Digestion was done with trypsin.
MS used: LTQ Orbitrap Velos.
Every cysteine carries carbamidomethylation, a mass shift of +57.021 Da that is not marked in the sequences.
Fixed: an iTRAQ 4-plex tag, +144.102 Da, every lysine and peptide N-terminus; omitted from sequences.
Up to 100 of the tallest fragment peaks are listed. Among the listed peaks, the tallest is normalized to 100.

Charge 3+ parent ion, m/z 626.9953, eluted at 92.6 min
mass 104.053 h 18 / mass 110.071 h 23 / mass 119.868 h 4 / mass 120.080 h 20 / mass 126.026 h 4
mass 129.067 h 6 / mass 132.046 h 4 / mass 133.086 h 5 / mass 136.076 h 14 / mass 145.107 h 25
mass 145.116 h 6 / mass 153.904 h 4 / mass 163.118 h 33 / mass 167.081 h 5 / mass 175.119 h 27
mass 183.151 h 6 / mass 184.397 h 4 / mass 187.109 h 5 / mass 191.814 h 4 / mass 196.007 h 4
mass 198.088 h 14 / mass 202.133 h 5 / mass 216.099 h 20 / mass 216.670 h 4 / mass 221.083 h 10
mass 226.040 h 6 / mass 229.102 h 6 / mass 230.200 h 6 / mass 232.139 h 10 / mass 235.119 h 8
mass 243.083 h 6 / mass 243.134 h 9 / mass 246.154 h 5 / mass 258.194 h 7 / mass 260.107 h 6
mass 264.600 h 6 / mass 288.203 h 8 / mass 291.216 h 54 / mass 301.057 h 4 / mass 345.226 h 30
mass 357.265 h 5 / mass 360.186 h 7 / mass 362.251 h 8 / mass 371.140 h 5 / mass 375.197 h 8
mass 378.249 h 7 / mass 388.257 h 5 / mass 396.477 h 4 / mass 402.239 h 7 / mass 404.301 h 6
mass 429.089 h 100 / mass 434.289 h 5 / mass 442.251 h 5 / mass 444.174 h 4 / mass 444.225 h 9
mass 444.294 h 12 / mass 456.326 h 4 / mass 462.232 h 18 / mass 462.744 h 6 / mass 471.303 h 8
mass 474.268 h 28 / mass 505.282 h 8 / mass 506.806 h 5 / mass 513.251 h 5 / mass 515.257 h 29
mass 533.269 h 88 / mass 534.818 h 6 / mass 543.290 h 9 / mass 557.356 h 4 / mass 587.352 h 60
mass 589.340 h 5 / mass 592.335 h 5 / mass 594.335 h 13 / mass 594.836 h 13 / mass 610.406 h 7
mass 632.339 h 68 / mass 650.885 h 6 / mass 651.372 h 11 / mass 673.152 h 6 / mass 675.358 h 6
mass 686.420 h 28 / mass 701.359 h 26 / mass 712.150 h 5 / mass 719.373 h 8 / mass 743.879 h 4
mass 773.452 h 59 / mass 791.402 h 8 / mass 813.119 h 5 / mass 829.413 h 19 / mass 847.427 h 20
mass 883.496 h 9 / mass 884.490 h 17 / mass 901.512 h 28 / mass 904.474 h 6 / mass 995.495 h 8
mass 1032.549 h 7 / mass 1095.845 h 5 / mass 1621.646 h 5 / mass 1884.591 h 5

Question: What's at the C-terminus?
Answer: Arginine, R.

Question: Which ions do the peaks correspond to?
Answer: [(175.119, "y1"), (232.139, "y2"), (345.226, "y3"), (474.268, "y4"), (587.352, "y5"), (686.420, "y6"), (773.452, "y7"), (901.512, "y8"), (1032.549, "y9"), (246.154, "b1"), (375.197, "b2"), (462.232, "b3"), (533.269, "b4"), (632.339, "b5"), (719.373, "b6"), (847.427, "b7"), (883.496, "y8-H2O"), (884.490, "y8-NH3"), (442.251, "y8-H2O++"), (743.879, "y14-H2O++"), (444.225, "b3-H2O"), (515.257, "b4-H2O"), (701.359, "b6-H2O"), (829.413, "b7-H2O"), (187.109, "internal VS"), (198.088, "internal SQ-H2O"), (216.099, "internal SQ"), (243.134, "internal IE"), (260.107, "internal QM"), (104.053, "Imm-M")]

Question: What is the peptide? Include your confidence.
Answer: TESAVSQMQSVIELGR - confident

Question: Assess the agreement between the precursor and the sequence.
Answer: Using the theoretical m/z of 626.9952, one obtains an error of +0.1 ppm.

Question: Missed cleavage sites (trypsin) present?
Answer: Missed sites: 0.